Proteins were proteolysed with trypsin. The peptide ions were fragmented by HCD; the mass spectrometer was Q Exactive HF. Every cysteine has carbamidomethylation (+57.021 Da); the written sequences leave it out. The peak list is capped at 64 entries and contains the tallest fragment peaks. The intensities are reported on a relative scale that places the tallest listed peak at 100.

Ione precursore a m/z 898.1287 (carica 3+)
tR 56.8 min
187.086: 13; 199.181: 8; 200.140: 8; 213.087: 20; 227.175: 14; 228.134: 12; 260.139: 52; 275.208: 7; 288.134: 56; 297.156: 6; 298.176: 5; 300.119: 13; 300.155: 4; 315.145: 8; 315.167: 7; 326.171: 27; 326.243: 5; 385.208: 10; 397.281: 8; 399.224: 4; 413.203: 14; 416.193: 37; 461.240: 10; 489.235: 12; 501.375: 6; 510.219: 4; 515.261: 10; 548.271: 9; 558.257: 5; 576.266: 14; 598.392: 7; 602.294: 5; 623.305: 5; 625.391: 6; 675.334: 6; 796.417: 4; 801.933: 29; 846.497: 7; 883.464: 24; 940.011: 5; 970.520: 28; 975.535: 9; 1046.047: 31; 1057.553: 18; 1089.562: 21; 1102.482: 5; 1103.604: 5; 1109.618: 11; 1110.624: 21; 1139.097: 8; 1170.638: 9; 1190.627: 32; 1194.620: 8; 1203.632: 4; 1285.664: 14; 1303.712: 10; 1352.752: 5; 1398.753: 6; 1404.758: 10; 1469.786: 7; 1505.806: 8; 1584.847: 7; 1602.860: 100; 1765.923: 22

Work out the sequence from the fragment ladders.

Precursor record: m/z 898.1287 | charge 3+ | neutral mass 2691.364 Da.

y-ion ladder, read starting at the C-terminus, from H2O plus a proton (19.018):
y2 275.208: +256.190 = a mass that would fit K + K
y4 501.375: +226.167 = a mass that would fit L/I + L/I
y? 846.497: +345.122 = a gap of unknown composition
y? 975.535: +129.038 = E
y? 1103.604: +128.069 = Q
y? 1190.627: +87.023 = S
y? 1303.712: +113.085 = L/I
y? 1404.758: +101.046 = T
y? 1505.806: +101.048 = T
y? 1602.860: +97.054 = P
y? 1765.923: +163.063 = Y
From the final y ion to the full peptide (MH+): 926.45 = a gap of unknown composition

b fragments, read from the N-terminus, starting with one proton (1.007):
b2 288.134: +287.127 = maybe M + R, or T + W; order not shown
b3 416.193: +128.059 = Q
b4 515.261: +99.068 = V
b5 602.294: +87.033 = S

The complement of y 1765.923 lies 325.16 from b 602.294: a gap of unknown composition

Sequence with mass gaps: (287.127 Da)QVS(325.16 Da)YPTTLSQE(345.122 Da)(226.167 Da)(256.190 Da). Each L may be isoleucine.

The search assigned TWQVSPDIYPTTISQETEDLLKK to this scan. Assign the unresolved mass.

The gap of 287.127 is TW, calculated 287.127.
The gap of 325.16 is PDI, calculated 325.164.
The gap of 345.122 is TED, calculated 345.117.
The gap of 226.167 is LL, calculated 226.168.
The gap of 256.190 is KK, calculated 256.190.
Peptide mass: 2691.364 Da (calculated).

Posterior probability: 99%
Matched peaks:
y14	1602.860
b2	288.134
a2	260.139
b3	416.193
y10	1190.627
y18++	1046.047
y14++	801.933
int(PDI)	326.171
y15++	883.464
y15	1765.923
y19++	1089.562
int(PD)	213.087
int(SPDI)	413.203
int(LL)	227.175
int(SPD)	300.119
int(PDIY)	489.235
int(QV)	228.134
b4	515.261
y11	1303.712
y12	1404.758
y8	975.535
int(QV-CO)	200.140
int(WQ)	315.145
y21-NH3++	1194.620
y20++	1139.097
y13	1505.806
int(LL-CO)	199.181
y7	846.497
int(QVS)	315.167
y14-H2O	1584.847
y2	275.208
y5-H2O	598.392
y4	501.375
int(QVS-H2O)	297.156
y9	1103.604
b5	602.294
y16++	940.011
int(PTT)	300.155